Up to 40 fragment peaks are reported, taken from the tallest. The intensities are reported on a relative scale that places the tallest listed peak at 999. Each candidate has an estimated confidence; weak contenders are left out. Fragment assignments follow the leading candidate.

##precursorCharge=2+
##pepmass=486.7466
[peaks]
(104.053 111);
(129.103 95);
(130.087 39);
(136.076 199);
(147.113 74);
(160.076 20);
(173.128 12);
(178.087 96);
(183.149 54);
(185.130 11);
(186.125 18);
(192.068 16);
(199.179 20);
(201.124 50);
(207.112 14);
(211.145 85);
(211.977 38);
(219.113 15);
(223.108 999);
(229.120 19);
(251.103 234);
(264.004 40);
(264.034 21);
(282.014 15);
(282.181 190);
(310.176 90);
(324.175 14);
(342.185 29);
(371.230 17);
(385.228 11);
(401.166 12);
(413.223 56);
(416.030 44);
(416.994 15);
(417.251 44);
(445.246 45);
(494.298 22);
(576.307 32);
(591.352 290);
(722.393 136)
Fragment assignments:
147.113  y1+ +K
310.176  y2+ +Y
494.298  y4+ +LA
591.352  y5+ +P
722.393  y6+ +M
251.103  b2+ +SY
129.103  y1-H2O+
130.087  y1-NH3+
223.108  a2+
183.149  int. PL-CO
185.130  int. LA
211.145  int. PL
282.181  int. PLA
342.185  int. MPL
413.223  int. MPLA
445.246  int. PLAY
104.053  immonium M
136.076  immonium Y
Suggested sequence: SYMPLAYK (99%)
Mods: none | Calculated monoisotopic mass: 971.4786 Da | Error: +0.0 ppm | Intensity explained: 83% | Cleavages seen: 5 of 7 | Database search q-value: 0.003 | Measured neutral mass: 971.479 Da | Order not fixed by the main ion series: S1-Y2, L5-A6

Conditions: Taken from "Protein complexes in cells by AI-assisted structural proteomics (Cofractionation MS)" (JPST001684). Sample species: Bacillus subtilis subsp. subtilis str. 168. Sample conditions: strain: 168. Digest: trypsin. The instrument used was Q Exactive.